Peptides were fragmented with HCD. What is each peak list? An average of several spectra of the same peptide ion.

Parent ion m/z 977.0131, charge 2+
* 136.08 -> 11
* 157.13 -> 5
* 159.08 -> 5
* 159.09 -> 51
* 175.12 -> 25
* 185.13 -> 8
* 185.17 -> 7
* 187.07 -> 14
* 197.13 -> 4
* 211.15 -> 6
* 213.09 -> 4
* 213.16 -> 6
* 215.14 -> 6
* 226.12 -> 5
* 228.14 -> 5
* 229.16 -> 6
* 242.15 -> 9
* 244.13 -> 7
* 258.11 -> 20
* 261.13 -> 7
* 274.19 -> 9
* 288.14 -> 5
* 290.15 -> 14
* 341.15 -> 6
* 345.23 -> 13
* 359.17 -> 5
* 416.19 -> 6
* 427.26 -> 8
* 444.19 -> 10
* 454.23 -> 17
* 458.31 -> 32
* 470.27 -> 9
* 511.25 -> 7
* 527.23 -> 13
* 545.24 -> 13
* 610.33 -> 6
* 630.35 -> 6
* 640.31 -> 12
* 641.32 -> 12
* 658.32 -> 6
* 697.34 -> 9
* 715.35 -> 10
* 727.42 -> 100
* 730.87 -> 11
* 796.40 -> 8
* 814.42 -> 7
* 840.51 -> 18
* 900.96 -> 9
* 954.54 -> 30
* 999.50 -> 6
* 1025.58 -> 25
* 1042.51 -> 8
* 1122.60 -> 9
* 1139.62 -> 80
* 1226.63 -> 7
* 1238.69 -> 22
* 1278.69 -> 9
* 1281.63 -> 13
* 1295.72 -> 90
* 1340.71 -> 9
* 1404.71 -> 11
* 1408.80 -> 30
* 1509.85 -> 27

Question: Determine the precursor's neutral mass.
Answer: Computed: 1952.012 Da. Method: (m/z − 1.00728) × 2.

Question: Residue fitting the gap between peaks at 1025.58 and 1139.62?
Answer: Spacing 114.04 -> asparagine (N), residue mass 114.04.

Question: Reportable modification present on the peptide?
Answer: No, none.

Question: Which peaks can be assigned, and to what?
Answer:
175.12	y1
274.19	y2
345.23	y3
458.31	y4
727.42	y7
840.51	y8
954.54	y9
1025.58	y10
1139.62	y11
1238.69	y12
1295.72	y13
1408.80	y14
1509.85	y15
187.07	b2
258.11	b3
444.19	b4
545.24	b5
658.32	b6
715.35	b7
814.42	b8
999.50	b10
1226.63	b12
1122.60	y11-NH3
1278.69	y13-NH3
527.23	b5-H2O
640.31	b6-H2O
697.34	b7-H2O
796.40	b8-H2O
159.08	a2
416.19	a4
157.13	int(IA-CO)
185.13	int(IA)
197.13	int(TL-H2O)
211.15	int(LP)
215.14	int(TL)
228.14	int(NL)
288.14	int(WT)
454.23	int(PGDIA)
159.09	Imm-W

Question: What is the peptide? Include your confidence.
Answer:
* DAAWTLGVNANLPGDIAVR (prob. 99%)

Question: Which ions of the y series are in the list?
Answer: y1, y2, y3, y4, y7, y8, y9, y10, y11, y12, y13, y14 and y15.

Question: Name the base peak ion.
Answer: m/z 727.42 is y7: the last 7 residues (PGDIAVR), charge 1+.